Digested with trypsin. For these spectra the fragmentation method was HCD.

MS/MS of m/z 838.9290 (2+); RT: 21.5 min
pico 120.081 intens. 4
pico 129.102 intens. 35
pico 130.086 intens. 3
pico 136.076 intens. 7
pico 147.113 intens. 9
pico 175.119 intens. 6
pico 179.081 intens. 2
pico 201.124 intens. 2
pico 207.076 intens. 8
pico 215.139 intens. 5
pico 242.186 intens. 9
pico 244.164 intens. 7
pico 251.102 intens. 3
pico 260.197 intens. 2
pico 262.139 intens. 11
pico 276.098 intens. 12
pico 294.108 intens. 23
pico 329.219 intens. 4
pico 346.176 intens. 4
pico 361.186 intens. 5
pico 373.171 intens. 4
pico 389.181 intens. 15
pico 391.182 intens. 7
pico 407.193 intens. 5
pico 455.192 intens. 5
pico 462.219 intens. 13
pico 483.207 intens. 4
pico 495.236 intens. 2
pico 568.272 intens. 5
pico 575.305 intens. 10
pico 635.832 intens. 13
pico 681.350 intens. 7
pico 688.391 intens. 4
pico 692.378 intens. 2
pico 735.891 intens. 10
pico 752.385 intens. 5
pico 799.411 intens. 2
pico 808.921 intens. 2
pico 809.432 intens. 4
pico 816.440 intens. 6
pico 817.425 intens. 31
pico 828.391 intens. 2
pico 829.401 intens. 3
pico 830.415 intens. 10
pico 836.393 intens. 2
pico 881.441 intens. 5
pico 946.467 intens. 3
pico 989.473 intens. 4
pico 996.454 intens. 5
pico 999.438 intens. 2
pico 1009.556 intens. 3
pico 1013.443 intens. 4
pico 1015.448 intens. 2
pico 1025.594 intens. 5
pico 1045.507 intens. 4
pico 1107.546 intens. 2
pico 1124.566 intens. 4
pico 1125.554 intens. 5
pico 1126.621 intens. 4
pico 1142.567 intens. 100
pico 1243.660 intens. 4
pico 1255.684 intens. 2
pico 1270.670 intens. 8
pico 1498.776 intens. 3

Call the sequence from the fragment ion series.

Precursor m/z = 838.9290, charge = 2+, neutral mass = 1675.843 Da.

From the C-terminus, the y series, with water plus one proton (19.018) as its origin:
y1 147.113: +128.095 = K
y2 262.139: +115.026 = D
y3 391.182: +129.043 = E
y4 462.219: +71.037 = A
y5 575.305: +113.086 = L/I
y6 688.391: +113.086 = L/I
y7 816.440: +128.049 = Q
y9 1045.507: +229.067 = a gap that could be D + N
y10 1142.567: +97.060 = P
y11 1270.670: +128.103 = K
From the last y ion to the intact peptide (MH+): 406.18 = a gap that this step does not resolve

With a proton (1.007) as the starting point, the b ladder from the N-terminus reads:
b1 207.076: +206.069 = Y with the terminal +43.01
b2 294.108: +87.032 = S
b3 407.193: +113.085 = L/I
b(n) 989.473: +582.280 = a gap that this step does not resolve

That gives [Carbamyl]-YSLKP{229.067}QLLAEDK; these steps do not settle the rest. L is written for L/I.

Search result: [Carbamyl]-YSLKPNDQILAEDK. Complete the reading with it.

ND weighs 229.070, for the gap of 229.067.
Whole peptide: calculated 1675.842 Da, measured 1675.843.

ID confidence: 0.99
Fragment ions: {"129.10": "y1-18", "130.09": "y1-17", "136.08": "imm Y", "147.11": "y1", "179.08": "a1", "201.12": "internal-SL", "207.08": "b1", "242.19": "internal-LK", "262.14": "y2", "276.10": "b2-18", "294.11": "b2", "329.22": "internal-SLK", "373.17": "y3-18", "389.18": "b3-18", "391.18": "y3", "407.19": "b3", "462.22": "y4", "495.24": "b8^2", "568.27": "internal-PNDQI", "575.31": "y5", "635.83": "y11^2", "688.39": "y6", "692.38": "y12^2", "735.89": "y13^2", "799.41": "y7-17", "816.44": "y7", "830.42": "precursor-17^2", "989.47": "b8", "1045.51": "y9", "1124.57": "y10-18", "1125.55": "y10-17", "1142.57": "y10", "1270.67": "y11"}